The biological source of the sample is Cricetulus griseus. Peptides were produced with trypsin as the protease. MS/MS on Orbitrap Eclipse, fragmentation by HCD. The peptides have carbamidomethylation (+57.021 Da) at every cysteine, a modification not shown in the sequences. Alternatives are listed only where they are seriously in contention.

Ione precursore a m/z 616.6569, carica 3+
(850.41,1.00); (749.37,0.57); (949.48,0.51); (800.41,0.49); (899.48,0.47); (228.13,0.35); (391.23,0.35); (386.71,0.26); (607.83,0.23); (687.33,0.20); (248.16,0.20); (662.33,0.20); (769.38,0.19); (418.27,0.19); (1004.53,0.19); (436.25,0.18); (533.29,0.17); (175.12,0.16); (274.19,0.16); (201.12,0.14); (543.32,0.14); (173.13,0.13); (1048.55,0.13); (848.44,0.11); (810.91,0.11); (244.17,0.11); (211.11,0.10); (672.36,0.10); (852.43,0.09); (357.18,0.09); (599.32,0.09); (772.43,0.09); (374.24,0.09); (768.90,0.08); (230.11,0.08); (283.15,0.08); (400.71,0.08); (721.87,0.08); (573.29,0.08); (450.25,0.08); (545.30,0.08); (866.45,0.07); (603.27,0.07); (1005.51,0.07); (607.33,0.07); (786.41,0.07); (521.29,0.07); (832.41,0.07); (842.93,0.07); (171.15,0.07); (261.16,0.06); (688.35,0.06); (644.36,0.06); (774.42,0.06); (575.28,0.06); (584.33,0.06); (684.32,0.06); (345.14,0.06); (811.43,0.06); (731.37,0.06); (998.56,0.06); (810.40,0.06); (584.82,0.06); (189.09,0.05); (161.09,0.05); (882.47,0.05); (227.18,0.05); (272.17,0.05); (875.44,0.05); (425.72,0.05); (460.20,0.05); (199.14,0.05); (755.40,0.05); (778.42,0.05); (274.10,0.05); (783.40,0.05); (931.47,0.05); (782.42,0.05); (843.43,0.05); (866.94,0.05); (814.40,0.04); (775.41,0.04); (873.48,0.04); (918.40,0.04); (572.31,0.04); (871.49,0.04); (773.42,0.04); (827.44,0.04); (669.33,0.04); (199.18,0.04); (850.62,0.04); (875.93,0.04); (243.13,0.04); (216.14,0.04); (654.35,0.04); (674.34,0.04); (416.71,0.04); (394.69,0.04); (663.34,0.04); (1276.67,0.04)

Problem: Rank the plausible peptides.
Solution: {"VQESKDIVVTSEDGITK": "high, 99%"}

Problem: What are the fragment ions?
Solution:
m/z 161.09: internal-TS-CO
m/z 171.15: internal-VV-CO
m/z 189.09: internal-TS
m/z 199.14: internal-VV
m/z 201.12: y4-NH3^2
m/z 211.11: b2-NH3
m/z 216.14: internal-SK
m/z 228.13: b2
m/z 248.16: y2
m/z 345.14: internal-QES
m/z 357.18: b3
m/z 400.71: b7^2
m/z 416.71: y8-H2O^2
m/z 418.27: y4
m/z 425.72: y8^2
m/z 450.25: b8^2
m/z 460.20: internal-ESKD
m/z 533.29: y5
m/z 572.31: b5
m/z 584.82: b11-H2O^2
m/z 662.33: y6
m/z 669.33: b6-H2O
m/z 687.33: b6
m/z 731.37: y7-H2O
m/z 749.37: y7
m/z 782.42: b7-H2O
m/z 783.40: b7-NH3
m/z 800.41: b7
m/z 810.91: y15^2
m/z 832.41: y8-H2O
m/z 850.41: y8
m/z 866.45: y16-NH3^2
m/z 871.49: a8
m/z 899.48: b8
m/z 931.47: y9-H2O
m/z 949.48: y9
m/z 998.56: b9
m/z 1048.55: y10
m/z 1276.67: y12

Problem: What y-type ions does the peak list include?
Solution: y2, y4, y5, y6, y7, y8, y9, y10, y12 and y15.

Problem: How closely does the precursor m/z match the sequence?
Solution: A theoretical m/z of 616.6581 puts the error at -1.9 ppm.